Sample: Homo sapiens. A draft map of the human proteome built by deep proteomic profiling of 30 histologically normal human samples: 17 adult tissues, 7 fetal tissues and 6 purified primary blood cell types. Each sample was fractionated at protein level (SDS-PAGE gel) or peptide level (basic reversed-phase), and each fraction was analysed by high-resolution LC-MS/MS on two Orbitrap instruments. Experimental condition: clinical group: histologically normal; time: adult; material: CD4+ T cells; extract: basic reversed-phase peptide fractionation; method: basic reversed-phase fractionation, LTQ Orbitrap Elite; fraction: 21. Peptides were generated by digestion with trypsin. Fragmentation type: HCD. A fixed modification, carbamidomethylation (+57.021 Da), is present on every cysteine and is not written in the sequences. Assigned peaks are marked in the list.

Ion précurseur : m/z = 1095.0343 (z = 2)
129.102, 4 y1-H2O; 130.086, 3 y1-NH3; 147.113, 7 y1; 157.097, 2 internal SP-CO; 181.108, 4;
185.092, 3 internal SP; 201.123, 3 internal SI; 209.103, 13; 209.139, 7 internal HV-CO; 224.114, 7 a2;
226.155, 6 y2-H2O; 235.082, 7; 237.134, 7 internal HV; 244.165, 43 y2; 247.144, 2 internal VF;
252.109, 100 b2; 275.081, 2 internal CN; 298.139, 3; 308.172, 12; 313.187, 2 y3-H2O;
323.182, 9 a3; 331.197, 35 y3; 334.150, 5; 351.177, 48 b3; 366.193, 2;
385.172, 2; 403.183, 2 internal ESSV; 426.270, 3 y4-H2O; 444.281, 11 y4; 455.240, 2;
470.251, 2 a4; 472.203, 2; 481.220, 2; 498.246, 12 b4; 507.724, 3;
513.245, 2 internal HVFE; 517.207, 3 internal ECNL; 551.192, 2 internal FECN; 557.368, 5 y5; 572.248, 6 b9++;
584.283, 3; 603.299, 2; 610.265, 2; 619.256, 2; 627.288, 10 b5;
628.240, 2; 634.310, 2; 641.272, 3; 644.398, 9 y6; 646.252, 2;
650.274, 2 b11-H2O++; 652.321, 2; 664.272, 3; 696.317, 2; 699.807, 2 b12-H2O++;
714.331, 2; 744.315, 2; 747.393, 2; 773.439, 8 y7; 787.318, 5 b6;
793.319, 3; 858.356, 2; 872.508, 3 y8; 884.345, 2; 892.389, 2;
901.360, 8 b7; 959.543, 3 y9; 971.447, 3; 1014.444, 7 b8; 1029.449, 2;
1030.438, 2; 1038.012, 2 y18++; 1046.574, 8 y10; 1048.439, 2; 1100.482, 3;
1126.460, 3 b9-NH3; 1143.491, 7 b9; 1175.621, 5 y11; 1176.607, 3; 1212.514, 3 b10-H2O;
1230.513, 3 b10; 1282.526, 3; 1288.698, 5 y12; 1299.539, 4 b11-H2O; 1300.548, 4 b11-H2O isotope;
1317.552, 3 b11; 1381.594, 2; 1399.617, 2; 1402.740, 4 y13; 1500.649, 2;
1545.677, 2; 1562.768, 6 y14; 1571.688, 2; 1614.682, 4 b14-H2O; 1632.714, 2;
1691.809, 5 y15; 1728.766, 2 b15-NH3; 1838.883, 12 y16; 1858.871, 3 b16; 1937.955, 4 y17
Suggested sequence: [+43.0058]-AHVFECNLESSVESIISPK
Match confidence: 0.99
Close rivals: none in contention
Modifications: carbamylation on the N-terminus
Elemental formula: C94H149N25O33S
Monoisotopic mass: 2188.0470 Da
Error: +3.2 ppm
Share of listed intensity explained: 79%
Protein match: Double-strand-break repair protein rad21 homolog (RAD21, O60216)
Position in protein: 30-48
Species: Homo sapiens
Precursor neutral mass: 2188.054 Da
Order not fixed by the main ion series: none